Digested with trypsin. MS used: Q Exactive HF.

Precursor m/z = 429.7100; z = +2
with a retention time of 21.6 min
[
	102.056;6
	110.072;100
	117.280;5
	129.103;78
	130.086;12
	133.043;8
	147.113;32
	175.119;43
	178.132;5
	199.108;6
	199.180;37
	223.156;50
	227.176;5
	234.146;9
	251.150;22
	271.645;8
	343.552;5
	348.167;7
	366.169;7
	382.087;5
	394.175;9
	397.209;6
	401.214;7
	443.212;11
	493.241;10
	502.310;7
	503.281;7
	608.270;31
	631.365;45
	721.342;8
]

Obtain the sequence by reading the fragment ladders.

The precursor ion (m/z 429.7100, charge 2+) has a neutral mass of 857.405 Da.

Series: y; read from: C-terminus; start: water plus a proton (19.018):
y1 147.113: +128.095 = K
y2 234.146: +87.033 = S
y3 394.175: +160.029 = C(+57.02)
y4 493.241: +99.066 = V
y5 608.270: +115.029 = D
MH+ - last y ion: 250.14 = a gap (could be H + L/I, in either order)

Combined: [250.14]DVC[Carbamidomethyl]SK. These steps give only the mass of each gap.

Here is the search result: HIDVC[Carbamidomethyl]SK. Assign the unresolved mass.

250.14 = HI (calculated 250.143)
Calculated mass 857.407 Da; observed 857.405 Da.

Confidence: 0.99
Peak identities: 110.072 is imm(H); 129.103 is y1-H2O+; 130.086 is y1-NH3+; 133.043 is imm(C(cam)); 147.113 is y1+; 223.156 is a2+; 234.146 is y2+; 251.150 is b2+; 348.167 is b3-H2O+; 394.175 is y3+; 493.241 is y4+; 608.270 is y5+